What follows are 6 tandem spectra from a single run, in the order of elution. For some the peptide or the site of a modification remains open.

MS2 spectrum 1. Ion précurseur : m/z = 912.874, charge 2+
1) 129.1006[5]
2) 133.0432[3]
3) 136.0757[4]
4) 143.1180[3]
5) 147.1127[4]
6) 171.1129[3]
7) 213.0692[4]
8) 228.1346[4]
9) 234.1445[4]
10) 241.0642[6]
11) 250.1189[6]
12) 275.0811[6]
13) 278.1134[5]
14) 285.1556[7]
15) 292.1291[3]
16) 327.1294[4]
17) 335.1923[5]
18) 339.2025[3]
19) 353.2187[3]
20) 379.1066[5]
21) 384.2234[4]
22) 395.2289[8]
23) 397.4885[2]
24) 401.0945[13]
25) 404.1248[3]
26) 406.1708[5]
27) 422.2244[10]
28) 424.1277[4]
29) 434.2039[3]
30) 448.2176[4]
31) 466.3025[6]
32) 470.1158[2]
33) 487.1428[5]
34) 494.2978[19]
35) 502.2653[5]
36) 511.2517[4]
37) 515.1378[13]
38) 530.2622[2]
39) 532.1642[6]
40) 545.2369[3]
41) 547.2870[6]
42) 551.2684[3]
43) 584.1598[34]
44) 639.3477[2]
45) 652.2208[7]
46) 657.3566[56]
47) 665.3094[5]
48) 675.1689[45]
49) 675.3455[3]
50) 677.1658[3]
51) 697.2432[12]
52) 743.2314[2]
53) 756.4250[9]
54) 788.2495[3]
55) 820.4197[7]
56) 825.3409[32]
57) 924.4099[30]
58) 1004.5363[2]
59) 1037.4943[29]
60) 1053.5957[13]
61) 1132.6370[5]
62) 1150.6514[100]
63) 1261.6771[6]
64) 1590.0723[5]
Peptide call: C(pyrocam)PC(cam)NC(cam)LLVC(cam)NESTSK (0.75)
Fragment assignments:
1) 129.1006[5] y1-H2O
2) 133.0432[3] imm. C(cam)
3) 136.0757[4] ?
4) 143.1180[3] ?
5) 147.1127[4] y1
6) 171.1129[3] ?
7) 213.0692[4] a2
8) 228.1346[4] ?
9) 234.1445[4] y2
10) 241.0642[6] b2
11) 250.1189[6] ?
12) 275.0811[6] ?
13) 278.1134[5] ?
14) 285.1556[7] ?
15) 292.1291[3] ?
16) 327.1294[4] ?
17) 335.1923[5] y3
18) 339.2025[3] ?
19) 353.2187[3] ?
20) 379.1066[5] ?
21) 384.2234[4] ?
22) 395.2289[8] ?
23) 397.4885[2] ?
24) 401.0945[13] b3
25) 404.1248[3] C(cam)NE internal
26) 406.1708[5] ?
27) 422.2244[10] y4
28) 424.1277[4] ?
29) 434.2039[3] ?
30) 448.2176[4] ?
31) 466.3025[6] ?
32) 470.1158[2] ?
33) 487.1428[5] a4
34) 494.2978[19] ?
35) 502.2653[5] ?
36) 511.2517[4] ?
37) 515.1378[13] b4
38) 530.2622[2] ?
39) 532.1642[6] PC(cam)NC(cam) internal
40) 545.2369[3] ?
41) 547.2870[6] ?
42) 551.2684[3] y5
43) 584.1598[34] ?
44) 639.3477[2] ?
45) 652.2208[7] ?
46) 657.3566[56] ?
47) 665.3094[5] y6
48) 675.1689[45] b5
49) 675.3455[3] ?
50) 677.1658[3] ?
51) 697.2432[12] ?
52) 743.2314[2] ?
53) 756.4250[9] ?
54) 788.2495[3] b6
55) 820.4197[7] ?
56) 825.3409[32] y7
57) 924.4099[30] y8
58) 1004.5363[2] ?
59) 1037.4943[29] y9
60) 1053.5957[13] ?
61) 1132.6370[5] ?
62) 1150.6514[100] ?
63) 1261.6771[6] ?
64) 1590.0723[5] ?

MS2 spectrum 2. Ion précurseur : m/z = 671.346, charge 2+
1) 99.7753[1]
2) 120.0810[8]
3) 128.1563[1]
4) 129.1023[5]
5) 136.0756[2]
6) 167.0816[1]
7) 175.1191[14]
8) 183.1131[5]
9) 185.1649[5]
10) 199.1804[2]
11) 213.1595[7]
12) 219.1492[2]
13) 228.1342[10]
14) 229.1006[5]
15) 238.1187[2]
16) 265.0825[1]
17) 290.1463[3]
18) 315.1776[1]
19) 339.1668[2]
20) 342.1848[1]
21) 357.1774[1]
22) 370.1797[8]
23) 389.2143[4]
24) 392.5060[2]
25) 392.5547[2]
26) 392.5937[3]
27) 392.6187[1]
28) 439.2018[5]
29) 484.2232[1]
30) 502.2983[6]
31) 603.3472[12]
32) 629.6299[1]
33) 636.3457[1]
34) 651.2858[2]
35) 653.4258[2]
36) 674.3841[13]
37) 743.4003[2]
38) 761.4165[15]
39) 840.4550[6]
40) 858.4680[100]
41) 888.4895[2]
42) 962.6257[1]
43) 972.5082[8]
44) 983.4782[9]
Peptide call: C(pyrocam)LLNPSATLVDR (0.70)
Fragment assignments:
1) 99.7753[1] ?
2) 120.0810[8] ?
3) 128.1563[1] ?
4) 129.1023[5] ?
5) 136.0756[2] ?
6) 167.0816[1] ?
7) 175.1191[14] y1
8) 183.1131[5] ?
9) 185.1649[5] LV-CO internal
10) 199.1804[2] ?
11) 213.1595[7] LV internal
12) 219.1492[2] ?
13) 228.1342[10] LN internal
14) 229.1006[5] a2
15) 238.1187[2] ?
16) 265.0825[1] ?
17) 290.1463[3] y2
18) 315.1776[1] ?
19) 339.1668[2] ?
20) 342.1848[1] a3
21) 357.1774[1] PSAT internal
22) 370.1797[8] b3
23) 389.2143[4] y3
24) 392.5060[2] ?
25) 392.5547[2] ?
26) 392.5937[3] ?
27) 392.6187[1] ?
28) 439.2018[5] ?
29) 484.2232[1] b4
30) 502.2983[6] y4
31) 603.3472[12] y5
32) 629.6299[1] ?
33) 636.3457[1] ?
34) 651.2858[2] b6-NH3
35) 653.4258[2] ?
36) 674.3841[13] y6
37) 743.4003[2] y7-H2O
38) 761.4165[15] y7
39) 840.4550[6] y8-H2O
40) 858.4680[100] y8
41) 888.4895[2] ?
42) 962.6257[1] ?
43) 972.5082[8] y9
44) 983.4782[9] ?

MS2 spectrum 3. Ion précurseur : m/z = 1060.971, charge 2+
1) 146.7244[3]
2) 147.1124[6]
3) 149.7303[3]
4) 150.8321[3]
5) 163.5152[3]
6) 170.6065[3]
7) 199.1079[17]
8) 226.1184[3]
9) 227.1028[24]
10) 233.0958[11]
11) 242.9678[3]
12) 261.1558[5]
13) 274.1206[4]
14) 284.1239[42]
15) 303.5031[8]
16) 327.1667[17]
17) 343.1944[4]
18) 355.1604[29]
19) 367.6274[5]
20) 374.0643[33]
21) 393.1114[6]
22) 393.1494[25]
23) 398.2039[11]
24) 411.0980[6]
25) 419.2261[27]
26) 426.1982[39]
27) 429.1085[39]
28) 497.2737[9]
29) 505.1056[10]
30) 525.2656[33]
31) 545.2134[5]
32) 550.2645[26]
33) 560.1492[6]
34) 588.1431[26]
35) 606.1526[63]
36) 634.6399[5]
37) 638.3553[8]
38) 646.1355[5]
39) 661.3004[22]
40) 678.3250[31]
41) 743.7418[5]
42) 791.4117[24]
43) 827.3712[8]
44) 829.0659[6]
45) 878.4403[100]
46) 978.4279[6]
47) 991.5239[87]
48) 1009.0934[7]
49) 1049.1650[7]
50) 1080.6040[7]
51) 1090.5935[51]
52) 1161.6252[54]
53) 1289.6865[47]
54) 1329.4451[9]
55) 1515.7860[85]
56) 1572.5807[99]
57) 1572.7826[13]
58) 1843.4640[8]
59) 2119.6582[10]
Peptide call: C(pyrocam)DDMTPEGAAVISLQMGTNK (0.70)
Fragment assignments:
1) 146.7244[3] ?
2) 147.1124[6] y1
3) 149.7303[3] ?
4) 150.8321[3] ?
5) 163.5152[3] ?
6) 170.6065[3] ?
7) 199.1079[17] TP internal
8) 226.1184[3] ?
9) 227.1028[24] PE internal
10) 233.0958[11] MT internal
11) 242.9678[3] ?
12) 261.1558[5] y2
13) 274.1206[4] ?
14) 284.1239[42] PEG internal
15) 303.5031[8] ?
16) 327.1667[17] ?
17) 343.1944[4] ?
18) 355.1604[29] PEGA internal
19) 367.6274[5] ?
20) 374.0643[33] b3
21) 393.1114[6] ?
22) 393.1494[25] ?
23) 398.2039[11] ?
24) 411.0980[6] ?
25) 419.2261[27] y4
26) 426.1982[39] PEGAA internal
27) 429.1085[39] ?
28) 497.2737[9] ?
29) 505.1056[10] b4
30) 525.2656[33] PEGAAV internal
31) 545.2134[5] ?
32) 550.2645[26] y5
33) 560.1492[6] ?
34) 588.1431[26] b5-H2O
35) 606.1526[63] b5
36) 634.6399[5] ?
37) 638.3553[8] ?
38) 646.1355[5] ?
39) 661.3004[22] y6-NH3
40) 678.3250[31] y6
41) 743.7418[5] ?
42) 791.4117[24] y7
43) 827.3712[8] ?
44) 829.0659[6] ?
45) 878.4403[100] y8
46) 978.4279[6] ?
47) 991.5239[87] y9
48) 1009.0934[7] ?
49) 1049.1650[7] ?
50) 1080.6040[7] ?
51) 1090.5935[51] y10
52) 1161.6252[54] y11
53) 1289.6865[47] y13
54) 1329.4451[9] ?
55) 1515.7860[85] y15
56) 1572.5807[99] ?
57) 1572.7826[13] ?
58) 1843.4640[8] ?
59) 2119.6582[10] ?

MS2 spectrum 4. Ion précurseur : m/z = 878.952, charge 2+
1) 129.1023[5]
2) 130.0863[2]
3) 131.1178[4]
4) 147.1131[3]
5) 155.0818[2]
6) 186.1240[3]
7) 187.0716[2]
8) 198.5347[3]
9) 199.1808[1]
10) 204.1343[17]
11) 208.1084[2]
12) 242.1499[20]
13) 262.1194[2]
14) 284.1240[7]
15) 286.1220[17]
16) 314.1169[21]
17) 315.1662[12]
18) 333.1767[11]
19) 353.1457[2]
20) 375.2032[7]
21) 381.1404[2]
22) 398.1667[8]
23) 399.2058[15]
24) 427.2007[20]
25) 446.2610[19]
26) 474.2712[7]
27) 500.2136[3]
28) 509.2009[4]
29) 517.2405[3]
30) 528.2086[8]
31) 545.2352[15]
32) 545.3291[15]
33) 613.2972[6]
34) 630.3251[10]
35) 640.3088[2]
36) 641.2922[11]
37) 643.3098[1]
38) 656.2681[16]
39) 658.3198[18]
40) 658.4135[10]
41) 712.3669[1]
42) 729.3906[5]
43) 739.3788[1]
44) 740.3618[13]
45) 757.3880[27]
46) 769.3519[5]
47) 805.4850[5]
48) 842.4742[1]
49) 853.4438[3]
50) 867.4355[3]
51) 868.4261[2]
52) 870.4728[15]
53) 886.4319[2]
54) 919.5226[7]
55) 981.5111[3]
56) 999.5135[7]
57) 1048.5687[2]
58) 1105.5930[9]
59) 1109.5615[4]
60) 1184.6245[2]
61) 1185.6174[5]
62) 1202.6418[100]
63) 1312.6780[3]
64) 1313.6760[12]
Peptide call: C(pyrocam)GIIQPGENFLVIEGK (0.70)
Fragment assignments:
1) 129.1023[5] y1-H2O
2) 130.0863[2] y1-NH3
3) 131.1178[4] ?
4) 147.1131[3] y1
5) 155.0818[2] PG internal
6) 186.1240[3] y2-H2O
7) 187.0716[2] GE internal
8) 198.5347[3] ?
9) 199.1808[1] ?
10) 204.1343[17] y2
11) 208.1084[2] ?
12) 242.1499[20] IQ internal
13) 262.1194[2] NF internal
14) 284.1240[7] PGE internal
15) 286.1220[17] a3
16) 314.1169[21] b3
17) 315.1662[12] y3-H2O
18) 333.1767[11] y3
19) 353.1457[2] ?
20) 375.2032[7] NFL internal
21) 381.1404[2] ?
22) 398.1667[8] PGEN internal
23) 399.2058[15] a4
24) 427.2007[20] b4
25) 446.2610[19] y4
26) 474.2712[7] NFLV internal
27) 500.2136[3] ?
28) 509.2009[4] ?
29) 517.2405[3] ?
30) 528.2086[8] ?
31) 545.2352[15] PGENF internal
32) 545.3291[15] y5
33) 613.2972[6] ?
34) 630.3251[10] ?
35) 640.3088[2] ?
36) 641.2922[11] ?
37) 643.3098[1] ?
38) 656.2681[16] ?
39) 658.3198[18] PGENFL internal
40) 658.4135[10] y6
41) 712.3669[1] ?
42) 729.3906[5] ?
43) 739.3788[1] ?
44) 740.3618[13] ?
45) 757.3880[27] ?
46) 769.3519[5] ?
47) 805.4850[5] y7
48) 842.4742[1] ?
49) 853.4438[3] ?
50) 867.4355[3] ?
51) 868.4261[2] ?
52) 870.4728[15] ?
53) 886.4319[2] ?
54) 919.5226[7] y8
55) 981.5111[3] ?
56) 999.5135[7] ?
57) 1048.5687[2] y9
58) 1105.5930[9] y10
59) 1109.5615[4] ?
60) 1184.6245[2] y11-H2O
61) 1185.6174[5] y11-NH3
62) 1202.6418[100] y11
63) 1312.6780[3] y12-H2O
64) 1313.6760[12] y12-NH3

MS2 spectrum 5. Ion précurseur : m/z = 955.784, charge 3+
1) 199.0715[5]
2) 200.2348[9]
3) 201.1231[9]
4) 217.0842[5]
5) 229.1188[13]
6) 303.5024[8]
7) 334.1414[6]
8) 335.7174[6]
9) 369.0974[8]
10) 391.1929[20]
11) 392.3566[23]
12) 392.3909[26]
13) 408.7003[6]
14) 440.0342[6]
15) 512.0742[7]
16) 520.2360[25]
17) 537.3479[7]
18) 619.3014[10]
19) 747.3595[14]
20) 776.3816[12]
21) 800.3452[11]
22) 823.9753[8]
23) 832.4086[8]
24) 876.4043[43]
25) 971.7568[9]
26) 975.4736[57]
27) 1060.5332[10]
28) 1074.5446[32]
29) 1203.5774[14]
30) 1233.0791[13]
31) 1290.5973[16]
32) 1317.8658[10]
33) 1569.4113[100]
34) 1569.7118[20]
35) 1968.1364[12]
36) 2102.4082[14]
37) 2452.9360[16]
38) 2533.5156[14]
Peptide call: EVFGETLGQVEADAESEVVEQVESER (0.90)
Intensity explained: 45%
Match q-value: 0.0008
Fragment assignments:
1) 199.0715[5] ?
2) 200.2348[9] ?
3) 201.1231[9] a2
4) 217.0842[5] ?
5) 229.1188[13] b2
6) 303.5024[8] ?
7) 334.1414[6] FGE internal
8) 335.7174[6] ?
9) 369.0974[8] ?
10) 391.1929[20] y3
11) 392.3566[23] ?
12) 392.3909[26] ?
13) 408.7003[6] ?
14) 440.0342[6] ?
15) 512.0742[7] ?
16) 520.2360[25] y4
17) 537.3479[7] ?
18) 619.3014[10] y5
19) 747.3595[14] y6
20) 776.3816[12] b7
21) 800.3452[11] ?
22) 823.9753[8] ?
23) 832.4086[8] ?
24) 876.4043[43] y7
25) 971.7568[9] ?
26) 975.4736[57] y8
27) 1060.5332[10] b10
28) 1074.5446[32] y9
29) 1203.5774[14] y10
30) 1233.0791[13] ?
31) 1290.5973[16] y11
32) 1317.8658[10] ?
33) 1569.4113[100] ?
34) 1569.7118[20] ?
35) 1968.1364[12] ?
36) 2102.4082[14] ?
37) 2452.9360[16] ?
38) 2533.5156[14] ?

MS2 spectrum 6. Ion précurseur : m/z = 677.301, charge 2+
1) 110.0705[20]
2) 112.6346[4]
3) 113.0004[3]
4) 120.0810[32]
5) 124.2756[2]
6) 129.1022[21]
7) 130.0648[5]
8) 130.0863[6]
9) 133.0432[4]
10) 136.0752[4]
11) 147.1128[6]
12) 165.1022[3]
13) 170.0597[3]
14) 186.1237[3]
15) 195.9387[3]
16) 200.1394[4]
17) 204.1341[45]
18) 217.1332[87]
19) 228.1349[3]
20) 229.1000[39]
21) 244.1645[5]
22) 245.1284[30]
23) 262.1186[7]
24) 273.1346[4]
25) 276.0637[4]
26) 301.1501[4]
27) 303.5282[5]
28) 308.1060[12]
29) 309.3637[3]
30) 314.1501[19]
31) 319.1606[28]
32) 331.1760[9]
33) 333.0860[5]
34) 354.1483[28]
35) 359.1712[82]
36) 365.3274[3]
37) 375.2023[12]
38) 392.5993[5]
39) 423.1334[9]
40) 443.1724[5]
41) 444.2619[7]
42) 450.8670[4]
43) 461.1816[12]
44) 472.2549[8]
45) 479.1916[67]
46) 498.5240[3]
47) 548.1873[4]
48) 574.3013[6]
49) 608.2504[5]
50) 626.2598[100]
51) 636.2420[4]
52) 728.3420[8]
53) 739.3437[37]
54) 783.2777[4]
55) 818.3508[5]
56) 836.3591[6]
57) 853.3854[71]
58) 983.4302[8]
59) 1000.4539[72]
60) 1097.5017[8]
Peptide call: not identified

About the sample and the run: Source species: Schistosoma mansoni. The sample: material: esophageal fragment; time: adult, 45 days after mouse infection. Cleavage enzyme: trypsin.